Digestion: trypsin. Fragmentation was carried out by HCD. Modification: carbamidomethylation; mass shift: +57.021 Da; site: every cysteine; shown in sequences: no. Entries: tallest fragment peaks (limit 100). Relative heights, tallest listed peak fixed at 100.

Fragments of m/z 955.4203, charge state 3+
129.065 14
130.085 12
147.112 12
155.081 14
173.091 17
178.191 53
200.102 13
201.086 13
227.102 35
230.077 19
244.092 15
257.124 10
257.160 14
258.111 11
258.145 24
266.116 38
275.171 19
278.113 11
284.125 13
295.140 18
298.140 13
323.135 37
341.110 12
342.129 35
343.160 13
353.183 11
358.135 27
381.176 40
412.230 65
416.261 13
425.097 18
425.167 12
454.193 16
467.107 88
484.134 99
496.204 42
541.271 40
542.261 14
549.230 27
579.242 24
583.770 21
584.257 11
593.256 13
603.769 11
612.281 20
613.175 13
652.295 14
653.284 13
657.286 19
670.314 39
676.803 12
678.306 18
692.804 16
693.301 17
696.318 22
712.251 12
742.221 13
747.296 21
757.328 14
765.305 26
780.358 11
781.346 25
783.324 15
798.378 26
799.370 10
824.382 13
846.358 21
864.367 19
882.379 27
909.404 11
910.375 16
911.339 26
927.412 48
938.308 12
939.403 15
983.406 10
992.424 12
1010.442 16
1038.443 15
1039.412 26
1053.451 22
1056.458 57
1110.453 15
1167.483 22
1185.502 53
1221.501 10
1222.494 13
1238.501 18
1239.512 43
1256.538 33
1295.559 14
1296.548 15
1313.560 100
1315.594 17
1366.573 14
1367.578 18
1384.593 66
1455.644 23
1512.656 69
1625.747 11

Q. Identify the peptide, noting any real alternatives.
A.
- EGPGPEDTVQDNLGAAGAEEEQEEHQK: 0.99

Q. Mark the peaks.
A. 147.11 = y1; 275.17 = y2; 412.23 = y3; 541.27 = y4; 670.31 = y5; 798.38 = y6; 927.41 = y7; 1056.46 = y8; 1185.50 = y9; 593.26 = y9^2+; 1256.54 = y10; 1313.56 = y11; 657.29 = y11^2+; 1384.59 = y12; 692.80 = y12^2+; 1455.64 = y13; 1512.66 = y14; 1625.75 = y15; 284.13 = b3; 783.32 = b8; 882.38 = b9; 1010.44 = b10; 1239.51 = b12; 1295.56 = b25^2+; 130.09 = y1-17; 257.16 = y2-18; 258.15 = y2-17; 652.30 = y5-18; 653.28 = y5-17; 780.36 = y6-18; 781.35 = y6-17; 909.40 = y7-18; 910.38 = y7-17; 1038.44 = y8-18; 1167.48 = y9-18; 584.26 = y9-18^2+; 1296.55 = y11-17; 1366.57 = y12-18; 1367.58 = y12-17; 266.12 = b3-18; 323.14 = b4-18; 549.23 = b6-18; 765.31 = b8-18; 864.37 = b9-18; 992.42 = b10-18; 1221.50 = b12-18; 1222.49 = b12-17; 129.07 = internal GA; 155.08 = internal GP; 173.09 = internal AE-28; 200.10 = internal GAA; 201.09 = internal AE; 227.10 = internal PE; 230.08 = internal DN; 244.09 = internal QD; 257.12 = internal GAAG; 342.13 = internal PED; 343.16 = internal VQD; 358.14 = internal QDN; 381.18 = internal PGPE; 496.20 = internal PGPED; 693.30 = y12^2+ isotope